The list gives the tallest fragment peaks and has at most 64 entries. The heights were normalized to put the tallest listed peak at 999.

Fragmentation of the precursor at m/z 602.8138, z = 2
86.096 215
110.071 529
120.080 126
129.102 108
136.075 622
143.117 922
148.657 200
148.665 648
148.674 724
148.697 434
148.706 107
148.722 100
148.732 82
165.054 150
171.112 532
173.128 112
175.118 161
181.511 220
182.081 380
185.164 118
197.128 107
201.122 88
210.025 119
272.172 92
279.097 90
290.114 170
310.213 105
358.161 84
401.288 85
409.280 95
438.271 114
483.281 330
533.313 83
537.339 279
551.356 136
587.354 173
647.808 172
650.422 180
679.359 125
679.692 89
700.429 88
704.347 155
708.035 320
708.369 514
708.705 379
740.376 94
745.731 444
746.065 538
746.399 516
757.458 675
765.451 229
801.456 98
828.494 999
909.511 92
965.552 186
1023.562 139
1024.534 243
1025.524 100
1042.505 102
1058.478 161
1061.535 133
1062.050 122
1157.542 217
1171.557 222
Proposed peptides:
* VPVLQLDSGNY (probable)
Chemical formula: C54H85N13O18
Calculated monoisotopic mass: 1203.6136 Da
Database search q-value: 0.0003
Protein: Methionine--tRNA ligase, cytoplasmic (MARS1, P56192)
Location: 48-58
Precursor neutral mass: 1203.613 Da
Annotation: 182.081 -> y1, 197.128 -> b2, 409.280 -> b4, 537.339 -> b5, 650.422 -> b6, 765.451 -> b7, 909.511 -> b9, 279.097 -> y2-NH3, 86.096 -> Imm-L/I, 136.075 -> Imm-Y

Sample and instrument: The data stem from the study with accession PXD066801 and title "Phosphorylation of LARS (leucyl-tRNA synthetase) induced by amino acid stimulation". The specimen is from Homo sapiens. The study asks which post-translational modifications leucyl-tRNA synthetase (LARS) acquires when cells are stimulated with amino acids, linked to its lysosomal, mTORC1-activating role. FLAG-tagged LARS expressed in HEK293T cells was affinity-purified after 24 h amino acid starvation or after 1 h amino acid restimulation, and the LARS gel band was analysed for phosphorylation. Conditions of this sample: strain: HEK293T; material: cells; genotype: overexpression of FLAG-tagged LARS; extract: anti-FLAG affinity purification, in-gel digest of LARS band. Protease for the digest: trypsin. Measurements were performed with Orbitrap Eclipse as the instrument.